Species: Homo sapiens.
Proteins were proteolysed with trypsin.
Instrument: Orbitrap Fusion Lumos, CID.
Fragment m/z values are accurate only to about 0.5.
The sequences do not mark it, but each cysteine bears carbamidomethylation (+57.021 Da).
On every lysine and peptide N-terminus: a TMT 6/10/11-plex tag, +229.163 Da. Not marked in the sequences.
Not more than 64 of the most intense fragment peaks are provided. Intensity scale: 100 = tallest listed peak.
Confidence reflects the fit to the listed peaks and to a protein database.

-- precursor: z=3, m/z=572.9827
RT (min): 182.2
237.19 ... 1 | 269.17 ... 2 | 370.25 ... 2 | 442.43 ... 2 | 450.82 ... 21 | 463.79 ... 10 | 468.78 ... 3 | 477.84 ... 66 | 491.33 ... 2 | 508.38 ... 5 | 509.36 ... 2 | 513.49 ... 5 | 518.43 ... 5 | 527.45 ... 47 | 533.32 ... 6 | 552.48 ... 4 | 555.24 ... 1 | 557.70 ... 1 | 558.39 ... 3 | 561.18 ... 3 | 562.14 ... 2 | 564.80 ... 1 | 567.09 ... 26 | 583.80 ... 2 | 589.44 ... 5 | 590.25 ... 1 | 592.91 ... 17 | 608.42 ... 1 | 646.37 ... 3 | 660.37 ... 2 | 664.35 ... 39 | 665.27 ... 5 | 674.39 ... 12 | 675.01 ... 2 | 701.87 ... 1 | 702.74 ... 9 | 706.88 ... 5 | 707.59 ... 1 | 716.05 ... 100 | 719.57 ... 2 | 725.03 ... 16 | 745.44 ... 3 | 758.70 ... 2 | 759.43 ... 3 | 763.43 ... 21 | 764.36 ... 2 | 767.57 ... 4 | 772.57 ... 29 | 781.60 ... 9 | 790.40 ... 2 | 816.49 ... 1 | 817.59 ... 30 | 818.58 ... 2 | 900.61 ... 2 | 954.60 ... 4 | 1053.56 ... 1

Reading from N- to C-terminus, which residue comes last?
Histidine, i.e. H.

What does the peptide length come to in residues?
12 residues in total.

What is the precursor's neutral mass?
From (m/z − 1.00728) × 3 we get 1715.926 Da.

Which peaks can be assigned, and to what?
y4 = 533.32, y5 +M = 664.35, y6 +V = 763.43, y7^2+ +H = 450.82, y8^2+ +D = 508.38, y11^3+ +LFL = 463.79, b2 +VL = 442.43, b3 +F = 589.44, b5 +LD = 817.59, b6 +H = 954.60, b6^2+ = 477.84, b7^2+ +V = 527.45, b8^2+ +M = 592.91, b9^2+ +Y = 674.39, b10^2+ +T = 725.03, b11^2+ +I = 781.60, y5-18 = 646.37, y6-18 = 745.44, b6-18^2+ = 468.78, b7-18^2+ = 518.43, b10-18^2+ = 716.05, b11-18^2+ = 772.57, p-18^3+ = 567.09, b3 isotope = 590.25, y5 isotope = 665.27, y6 isotope = 764.36, b5 isotope = 818.58

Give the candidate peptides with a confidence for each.
VLFLDHVMYTIH
Estimated probability: 99%